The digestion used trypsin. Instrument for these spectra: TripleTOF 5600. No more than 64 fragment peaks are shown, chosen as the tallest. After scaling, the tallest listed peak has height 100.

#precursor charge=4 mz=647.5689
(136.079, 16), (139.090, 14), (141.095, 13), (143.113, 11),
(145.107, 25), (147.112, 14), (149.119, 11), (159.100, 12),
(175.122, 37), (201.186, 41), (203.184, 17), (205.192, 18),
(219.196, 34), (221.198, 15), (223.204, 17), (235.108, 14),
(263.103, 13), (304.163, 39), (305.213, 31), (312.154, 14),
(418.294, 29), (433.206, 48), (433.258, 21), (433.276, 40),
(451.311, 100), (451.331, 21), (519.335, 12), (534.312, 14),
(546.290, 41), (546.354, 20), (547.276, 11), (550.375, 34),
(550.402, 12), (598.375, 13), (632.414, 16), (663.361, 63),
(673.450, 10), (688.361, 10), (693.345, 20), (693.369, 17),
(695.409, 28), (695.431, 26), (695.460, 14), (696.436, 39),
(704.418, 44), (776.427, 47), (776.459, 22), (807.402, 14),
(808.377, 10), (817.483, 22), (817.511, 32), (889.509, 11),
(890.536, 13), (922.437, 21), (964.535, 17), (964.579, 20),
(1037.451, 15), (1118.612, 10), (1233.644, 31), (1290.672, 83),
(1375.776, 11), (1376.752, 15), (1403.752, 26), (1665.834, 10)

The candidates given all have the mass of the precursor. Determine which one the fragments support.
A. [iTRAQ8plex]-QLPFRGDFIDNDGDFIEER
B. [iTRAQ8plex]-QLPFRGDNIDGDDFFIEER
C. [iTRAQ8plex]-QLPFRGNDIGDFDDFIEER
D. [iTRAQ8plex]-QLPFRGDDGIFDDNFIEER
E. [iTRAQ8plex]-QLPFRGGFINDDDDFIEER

(D)

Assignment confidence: 0.99
Explained peaks: 1290.672: b9 | 433.206: y3 | 546.290: y4 | 433.276: b1 | 304.163: y2 | 175.122: y1 | 1233.644: b8 | 305.213: intact tag | 1403.752: b10 | 922.437: y7 | 546.354: b2 | 693.345: y5 | 693.369: b10-H2O(2+) | 1037.451: y8 | 807.402: y6 | 1665.834: b12 | 1118.612: b7